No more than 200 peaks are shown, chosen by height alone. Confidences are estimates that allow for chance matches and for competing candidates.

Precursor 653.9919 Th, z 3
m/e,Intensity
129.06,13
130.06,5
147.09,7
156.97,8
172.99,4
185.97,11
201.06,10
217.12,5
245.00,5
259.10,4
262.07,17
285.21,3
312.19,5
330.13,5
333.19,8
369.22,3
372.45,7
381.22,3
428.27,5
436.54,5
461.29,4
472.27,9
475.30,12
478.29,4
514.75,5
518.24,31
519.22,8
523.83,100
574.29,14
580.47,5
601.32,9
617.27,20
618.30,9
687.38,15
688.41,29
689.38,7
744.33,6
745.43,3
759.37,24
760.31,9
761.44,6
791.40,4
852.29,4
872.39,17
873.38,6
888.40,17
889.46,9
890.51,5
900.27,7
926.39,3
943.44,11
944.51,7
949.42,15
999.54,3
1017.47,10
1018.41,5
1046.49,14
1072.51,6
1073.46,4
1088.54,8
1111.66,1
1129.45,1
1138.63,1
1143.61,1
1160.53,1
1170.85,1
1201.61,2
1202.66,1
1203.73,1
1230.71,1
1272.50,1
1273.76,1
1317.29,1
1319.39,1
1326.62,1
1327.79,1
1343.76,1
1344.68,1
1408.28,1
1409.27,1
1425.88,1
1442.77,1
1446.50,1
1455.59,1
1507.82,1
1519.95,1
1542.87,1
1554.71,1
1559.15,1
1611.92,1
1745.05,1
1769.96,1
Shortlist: {"KSGETALGQAEEAAVGQADK": "99%"}
Calculated monoisotopic mass: 1958.9545 Da | Precursor error: -0.3 ppm | Matched intensity: 57% | Cleavages seen: 14 of 19 | Order not fixed by the main ion series: K1-A6
Assigned peaks:
m/z 518.24: y5
m/z 688.41: y7
m/z 759.37: y8
m/z 617.27: y6
m/z 888.40: y9
m/z 872.39: b9
m/z 262.07: y2
m/z 687.38: b7
m/z 574.29: b6
m/z 129.06: y1-18
m/z 475.30: a5
m/z 943.44: b10
m/z 1017.47: y10
m/z 889.46: y9 M+1
m/z 472.27: b10^2+
m/z 618.30: y6 M+1
m/z 601.32: b12^2+
m/z 760.31: y8 M+1
m/z 519.22: y5 M+1
m/z 1088.54: y11
m/z 333.19: y3
m/z 689.38: y7 M+1
m/z 147.09: y1
m/z 944.51: b10 M+1
m/z 873.38: b9 M+1
m/z 744.33: b8
m/z 1072.51: b11
m/z 1018.41: y10 M+1
m/z 461.29: y4
m/z 1073.46: b11 M+1
m/z 745.43: b8 M+1
m/z 999.54: y10-18
m/z 926.39: b10-17
m/z 1201.61: b12
m/z 1202.66: b12 M+1
m/z 1442.77: b15

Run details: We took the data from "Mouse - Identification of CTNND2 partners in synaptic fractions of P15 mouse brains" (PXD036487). Taxonomy: Mus musculus. The study seeks binding partners of the synaptic protein CTNND2 (delta-catenin) in developing synapses. Synaptic membrane fractions from postnatal day 15 mouse brains were immunoprecipitated with an anti-CTNND2 antibody or control rabbit IgG, and the bound proteins were identified by LC-MS/MS. Sample conditions: strain: Swiss; material: brain synaptic membrane fraction; time: postnatal day 15. Proteolytic enzyme: trypsin. Instrument: Orbitrap Fusion; fragmentation: HCD. Fragment m/z values are accurate only to about 0.5.